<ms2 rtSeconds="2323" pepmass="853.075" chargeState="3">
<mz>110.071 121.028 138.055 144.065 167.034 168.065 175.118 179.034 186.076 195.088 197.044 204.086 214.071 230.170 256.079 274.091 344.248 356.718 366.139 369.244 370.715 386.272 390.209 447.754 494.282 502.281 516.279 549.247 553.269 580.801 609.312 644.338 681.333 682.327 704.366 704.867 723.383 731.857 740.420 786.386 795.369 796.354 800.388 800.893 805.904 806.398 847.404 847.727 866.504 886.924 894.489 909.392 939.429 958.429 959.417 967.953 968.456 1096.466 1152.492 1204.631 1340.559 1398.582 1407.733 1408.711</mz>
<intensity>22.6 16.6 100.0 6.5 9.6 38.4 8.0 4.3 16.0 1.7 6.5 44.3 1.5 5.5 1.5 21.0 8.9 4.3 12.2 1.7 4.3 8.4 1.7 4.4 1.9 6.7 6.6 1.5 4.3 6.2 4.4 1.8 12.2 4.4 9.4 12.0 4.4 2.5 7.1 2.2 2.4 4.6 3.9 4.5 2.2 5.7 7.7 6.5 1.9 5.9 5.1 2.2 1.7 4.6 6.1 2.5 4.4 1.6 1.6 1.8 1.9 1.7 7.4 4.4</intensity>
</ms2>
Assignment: [TMT6plex]-RPGAEPGHEGSTGHYNQYSQR (99%)
Chemical formula: C105[13C]4H162N35[15N]O36 | Share of listed intensity explained: 26% | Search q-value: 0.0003 | Protein: Fibronectin (FN1, A0ABI7ZUC0) | Order not shown by the fragments: P2-E5, P6-G7, S11-T12, S19-Q20
Fragment assignments:
ion	m/z
immonium H	110.071
y1	175.118
intact tag	230.170
b5^2+	370.715
b1	386.272
y3	390.209
b7^2+	447.754
b8^2+	516.279
y4	553.269
b9^2+	580.801
b10^2+	609.312
y5	681.333
b5-NH3	723.383
b13^2+	731.857
b5	740.420
y6	795.369
b14^2+	800.388
b14^2+ isotope	800.893
prec-NH3^3+	847.404
a7	866.504
b7	894.489
y16^2+	909.392
y7	958.429
y9	1152.492

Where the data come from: Species sampled: Felis catus. Conditions of this sample: material: serum. Enzymatic digestion was performed using trypsin. The measurements were made on Q Exactive.